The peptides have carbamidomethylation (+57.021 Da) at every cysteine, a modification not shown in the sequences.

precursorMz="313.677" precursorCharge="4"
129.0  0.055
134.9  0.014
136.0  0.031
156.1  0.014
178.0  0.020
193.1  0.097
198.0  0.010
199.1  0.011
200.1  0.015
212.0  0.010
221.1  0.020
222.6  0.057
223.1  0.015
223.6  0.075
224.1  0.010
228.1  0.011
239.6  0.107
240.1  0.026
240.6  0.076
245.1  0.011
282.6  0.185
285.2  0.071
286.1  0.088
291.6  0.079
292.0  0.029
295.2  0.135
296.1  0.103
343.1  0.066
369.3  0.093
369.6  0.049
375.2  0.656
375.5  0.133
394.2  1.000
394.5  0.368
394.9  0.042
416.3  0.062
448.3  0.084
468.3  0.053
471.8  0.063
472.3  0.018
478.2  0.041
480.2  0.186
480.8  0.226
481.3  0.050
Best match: AGYEHLLALHK
Match probability: 0.99
Theoretical neutral mass: 1250.6772 Da; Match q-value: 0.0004; Protein: RNA polymerase sigma factor RpoD (rpoD, A0A1E7YWU9); Position in protein: 238-248; Observed mass: 1250.679 Da; Residues the ladder does not order: H5-L7, A8-K11
Fragment annotation: 129.0 b2+, 136.0 immonium Y, 292.0 b3+, 369.3 b10+++ or y9-H2O+++, 375.2 y9+++, 394.2 y10+++, 416.3 y7++, 468.3 y4+, 480.8 y8++

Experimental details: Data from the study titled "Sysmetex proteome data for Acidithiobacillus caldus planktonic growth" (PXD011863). The sample derives from Acidithiobacillus caldus. Experimental condition: material: planktonic cells. Proteins were digested with trypsin. The instrument in this experiment was LTQ Orbitrap Elite. Fragment tolerance: 0.5 m/z.